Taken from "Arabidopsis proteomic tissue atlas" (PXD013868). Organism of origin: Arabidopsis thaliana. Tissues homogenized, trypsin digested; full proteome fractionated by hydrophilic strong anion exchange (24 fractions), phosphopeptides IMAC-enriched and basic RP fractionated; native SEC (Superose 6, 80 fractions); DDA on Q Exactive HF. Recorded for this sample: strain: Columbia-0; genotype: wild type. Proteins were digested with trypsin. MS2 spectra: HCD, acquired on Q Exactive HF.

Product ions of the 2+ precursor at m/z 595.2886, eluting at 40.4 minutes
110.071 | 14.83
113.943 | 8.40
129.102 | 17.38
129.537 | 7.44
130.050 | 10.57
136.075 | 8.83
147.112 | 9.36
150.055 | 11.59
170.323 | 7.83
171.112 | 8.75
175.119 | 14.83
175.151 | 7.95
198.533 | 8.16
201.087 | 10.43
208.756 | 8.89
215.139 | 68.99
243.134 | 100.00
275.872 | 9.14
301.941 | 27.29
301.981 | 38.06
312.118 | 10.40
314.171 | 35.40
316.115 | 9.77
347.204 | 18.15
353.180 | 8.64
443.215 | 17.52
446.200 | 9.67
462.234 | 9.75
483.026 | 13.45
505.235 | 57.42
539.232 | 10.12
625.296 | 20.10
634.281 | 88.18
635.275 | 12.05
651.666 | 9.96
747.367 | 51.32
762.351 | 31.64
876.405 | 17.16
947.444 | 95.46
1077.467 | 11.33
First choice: LEAEIEGSGER
Confidence: confident, 99%
Chemical formula: C48H80N14O21
Matched intensity: 59%
Bond coverage: 6 of 10
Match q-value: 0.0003
Neutral mass: 1188.563 Da
Residues whose order the peaks leave open: L1-E2, G7-E10
Interpreted peaks: y1 175.119; y5 505.235; y6 634.281; y7 747.367; y8 876.405; y9 947.444; b2 243.134; b3 314.171; b4 443.215; a2 215.139; internal-EA 201.087